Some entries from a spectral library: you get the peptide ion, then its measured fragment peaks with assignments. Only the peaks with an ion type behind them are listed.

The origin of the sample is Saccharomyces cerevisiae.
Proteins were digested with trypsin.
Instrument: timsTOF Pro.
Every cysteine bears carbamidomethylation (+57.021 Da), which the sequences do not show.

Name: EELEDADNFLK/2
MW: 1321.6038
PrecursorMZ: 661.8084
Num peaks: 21
231.10 87 a(2)+
241.08 63 b(2)-H2O+
259.09 173 b(2)+
260.20 92 y(2)+
354.16 175 b(3)-H2O+
372.17 134 b(3)+
407.26 69 y(3)+
448.18 46 int. ADNF
483.21 96 b(4)-H2O+
501.22 55 b(4)+
523.76 51 y(9)-H2O++
598.23 102 b(5)-H2O+
636.33 287 y(5)+
669.27 57 b(6)-H2O+
707.37 358 y(6)+
805.37 87 y(7)-NH3+
822.39 999 y(7)+
933.43 108 y(8)-H2O+
951.44 617 y(8)+
1045.40 55 b(9)-H2O+
1064.52 414 y(9)+
Assignment confidence: near certain, 99%

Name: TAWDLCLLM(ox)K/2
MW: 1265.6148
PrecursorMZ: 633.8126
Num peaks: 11
359.17 443 b(3)+
407.23 127 y(3)+
454.73 77 y(7)++
520.31 153 y(4)+
616.35 162 y(5)-CH4SO+
680.34 358 y(5)+
729.42 80 y(6)-CH4SO+
793.42 555 y(6)+
908.45 975 y(7)+
1076.51 318 y(8)-H2O+
1094.54 999 y(8)+
Assignment confidence: near certain, 99%

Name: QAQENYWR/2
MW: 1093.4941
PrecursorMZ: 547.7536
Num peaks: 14
310.15 130 b(3)-H2O+
311.13 335 b(3)-NH3+
361.20 549 y(2)+
524.26 648 y(3)+
621.28 136 y(4)-NH3+
638.30 936 y(4)+
716.29 114 b(6)-H2O+
749.33 148 y(5)-H2O+
767.34 999 y(5)+
877.39 266 y(6)-H2O+
878.38 71 y(6)-NH3+
895.40 908 y(6)+
902.38 82 b(7)-H2O+
966.44 460 y(7)+
Assignment confidence: near certain, 99%